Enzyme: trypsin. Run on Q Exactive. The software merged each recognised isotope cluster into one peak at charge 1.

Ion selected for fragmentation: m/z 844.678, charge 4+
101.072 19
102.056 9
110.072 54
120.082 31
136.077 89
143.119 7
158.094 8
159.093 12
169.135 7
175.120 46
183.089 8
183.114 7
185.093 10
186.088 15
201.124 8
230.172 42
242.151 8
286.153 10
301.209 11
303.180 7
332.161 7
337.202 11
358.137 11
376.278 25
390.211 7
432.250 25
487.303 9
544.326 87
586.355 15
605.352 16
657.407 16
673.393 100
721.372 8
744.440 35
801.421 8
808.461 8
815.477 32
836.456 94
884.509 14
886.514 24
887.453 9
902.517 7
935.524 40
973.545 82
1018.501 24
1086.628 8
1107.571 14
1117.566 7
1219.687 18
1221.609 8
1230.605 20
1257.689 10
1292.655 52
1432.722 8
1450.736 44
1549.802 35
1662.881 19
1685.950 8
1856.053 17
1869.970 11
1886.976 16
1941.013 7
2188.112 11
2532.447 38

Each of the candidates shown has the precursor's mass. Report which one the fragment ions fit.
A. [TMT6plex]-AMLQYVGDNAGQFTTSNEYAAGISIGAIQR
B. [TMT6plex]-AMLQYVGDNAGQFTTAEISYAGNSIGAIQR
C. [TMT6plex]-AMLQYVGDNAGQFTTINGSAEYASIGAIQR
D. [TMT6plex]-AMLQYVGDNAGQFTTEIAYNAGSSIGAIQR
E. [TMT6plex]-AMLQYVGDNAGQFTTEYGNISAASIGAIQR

E. b and y ions matched to peaks: 16 for A, 15 for B, 16 for C, 15 for D and 20 for E.

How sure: secure, 99%
Peaks accounted for: 175.120 is y1, 303.180 is y2, 487.303 is y4, 544.326 is y5, 657.407 is y6, 744.440 is y7, 815.477 is y8, 886.514 is y9, 973.545 is y10, 1086.628 is y11, 1257.689 is y13, 1549.802 is y15, 301.209 is b1, 432.250 is b2, 673.393 is b4, 836.456 is b5, 935.524 is b6, 1107.571 is b8, 1221.609 is b9, 1292.655 is b10, 158.094 is y1-NH3, 286.153 is y2-NH3, 808.461 is a5, 183.114 is int. IS-H2O, 186.088 is int. NA, 201.124 is int. IS, 242.151 is int. LQ, 358.137 is int. GDNA, 101.072 is immonium Q, 102.056 is immonium E, 120.082 is immonium F, 136.077 is immonium Y, 230.172 is cleaved tag